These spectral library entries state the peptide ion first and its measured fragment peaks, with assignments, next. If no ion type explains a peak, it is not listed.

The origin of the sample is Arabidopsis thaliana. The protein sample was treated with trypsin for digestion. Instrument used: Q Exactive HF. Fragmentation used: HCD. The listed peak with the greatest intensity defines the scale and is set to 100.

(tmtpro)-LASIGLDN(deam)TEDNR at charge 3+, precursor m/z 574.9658
{"mz": 102.055, "int": 56} [imm(E)] {"mz": 112.087, "int": 12} [imm(R-NH3)] {"mz": 158.092, "int": 13} [y1-NH3] {"mz": 175.119, "int": 58} [y1] {"mz": 272.135, "int": 19} [y2-NH3] {"mz": 289.161, "int": 80} [y2] {"mz": 305.214, "int": 48} [intact tag] {"mz": 390.303, "int": 16} [a1]
{"mz": 404.188, "int": 16} [y3] {"mz": 418.298, "int": 65} [b1] {"mz": 489.336, "int": 55} [b2] {"mz": 533.230, "int": 21} [y4] {"mz": 548.373, "int": 100} [a3] {"mz": 558.357, "int": 55} [b3-H2O] {"mz": 634.278, "int": 71} [y5] {"mz": 661.459, "int": 22} [a4]
{"mz": 689.452, "int": 12} [b4] {"mz": 746.473, "int": 68} [b5] {"mz": 749.305, "int": 63} [y6] {"mz": 864.332, "int": 48} [y7]
How sure: secure, 99%